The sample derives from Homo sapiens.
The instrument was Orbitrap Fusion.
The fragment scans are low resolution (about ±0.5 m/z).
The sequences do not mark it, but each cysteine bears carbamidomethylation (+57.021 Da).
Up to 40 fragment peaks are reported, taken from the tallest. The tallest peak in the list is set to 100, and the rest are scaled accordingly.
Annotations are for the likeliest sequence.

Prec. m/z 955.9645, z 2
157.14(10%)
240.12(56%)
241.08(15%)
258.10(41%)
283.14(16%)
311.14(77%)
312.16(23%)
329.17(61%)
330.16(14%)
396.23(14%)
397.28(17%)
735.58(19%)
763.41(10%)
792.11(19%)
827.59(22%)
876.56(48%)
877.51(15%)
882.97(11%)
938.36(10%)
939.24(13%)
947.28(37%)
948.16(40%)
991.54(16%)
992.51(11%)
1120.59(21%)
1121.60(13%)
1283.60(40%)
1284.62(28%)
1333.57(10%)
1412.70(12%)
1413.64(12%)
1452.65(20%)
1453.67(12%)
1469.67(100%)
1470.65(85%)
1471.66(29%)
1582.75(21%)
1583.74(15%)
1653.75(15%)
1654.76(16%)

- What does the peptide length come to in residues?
  Number of residues: 16.

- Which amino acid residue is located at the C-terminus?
  Lysine, i.e. K.

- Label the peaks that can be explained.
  {"b2-H2O": 240.12, "b2": 258.10, "y2": 283.14, "b3-H2O": 311.14, "b3": 329.17, "y3": 397.28, "y12^2": 735.58, "y6": 763.41, "y13^2": 792.11, "y14^2": 827.59, "y7": 876.56, "y7 iso1": 877.51, "p-H2O^2": 947.28, "y8": 991.54, "y8 iso1": 992.51, "y9": 1120.59, "y9 iso1": 1121.60, "y10": 1283.60, "y10 iso1": 1284.62, "y11": 1412.70, "y11 iso1": 1413.64, "y12-NH3": 1452.65, "y12-NH3 iso1": 1453.67, "y12": 1469.67, "y12 iso1": 1470.65, "y13": 1582.75, "y13 iso1": 1583.74, "y14": 1653.75, "y14 iso1": 1654.76}

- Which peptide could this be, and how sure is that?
  EQAIGEYEDLR(+10)AENQK(+8)
Probability: 99%
Not ruled out: -